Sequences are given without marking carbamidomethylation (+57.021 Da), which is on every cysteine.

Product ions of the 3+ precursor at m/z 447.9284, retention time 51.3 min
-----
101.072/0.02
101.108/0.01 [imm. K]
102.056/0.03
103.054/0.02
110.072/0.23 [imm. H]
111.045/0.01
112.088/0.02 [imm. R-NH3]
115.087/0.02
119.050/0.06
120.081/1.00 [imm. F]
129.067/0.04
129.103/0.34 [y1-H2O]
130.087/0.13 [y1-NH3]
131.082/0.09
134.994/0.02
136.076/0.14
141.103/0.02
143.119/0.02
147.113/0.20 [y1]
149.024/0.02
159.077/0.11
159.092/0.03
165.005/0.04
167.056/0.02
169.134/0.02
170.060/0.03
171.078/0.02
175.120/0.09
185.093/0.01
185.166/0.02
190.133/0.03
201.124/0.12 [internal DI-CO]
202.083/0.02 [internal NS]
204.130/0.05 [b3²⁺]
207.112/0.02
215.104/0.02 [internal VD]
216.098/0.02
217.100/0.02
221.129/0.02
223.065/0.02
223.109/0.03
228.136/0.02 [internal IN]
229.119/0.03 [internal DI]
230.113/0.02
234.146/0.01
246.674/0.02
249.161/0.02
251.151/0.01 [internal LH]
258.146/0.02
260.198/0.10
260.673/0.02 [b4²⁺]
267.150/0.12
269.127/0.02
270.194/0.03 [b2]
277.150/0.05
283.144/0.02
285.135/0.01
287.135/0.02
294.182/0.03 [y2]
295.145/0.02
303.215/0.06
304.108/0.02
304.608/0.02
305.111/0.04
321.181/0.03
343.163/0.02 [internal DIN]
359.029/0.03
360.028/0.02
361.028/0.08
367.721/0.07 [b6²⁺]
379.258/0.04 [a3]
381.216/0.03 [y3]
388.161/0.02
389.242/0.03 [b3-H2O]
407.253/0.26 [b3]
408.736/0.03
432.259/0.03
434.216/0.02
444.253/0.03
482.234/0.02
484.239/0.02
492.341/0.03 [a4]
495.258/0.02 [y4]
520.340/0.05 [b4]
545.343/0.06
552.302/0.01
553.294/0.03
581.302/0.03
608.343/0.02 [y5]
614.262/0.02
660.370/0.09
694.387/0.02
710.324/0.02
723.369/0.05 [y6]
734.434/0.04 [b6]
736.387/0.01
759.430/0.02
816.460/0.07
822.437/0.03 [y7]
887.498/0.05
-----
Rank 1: RLHIVDINSFK - very high, 99%
Error: +5.1 ppm | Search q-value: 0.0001 | Source protein: Heme d1 biosynthesis protein NirF (nirF, Q1Q4H1) | Position in protein: 271-281 | Species: Kuenenia stuttgartiensis | Precursor neutral mass: 1340.763 Da | Residues the ladder does not order: R1-L2
Looks chimeric with: FFSAAGVDIEKR (3+), giving y1 175.120, b2 295.145, y2 303.215, y3 432.259, y4 545.343, y5 660.370, y7 816.460, y8 887.498

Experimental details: The study's record names Candidatus Kuenenia stuttgartensis and Candidatus Brocadia sapporoensis. For digestion, trypsin was used. Fragmentation: HCD; instrument: Q Exactive.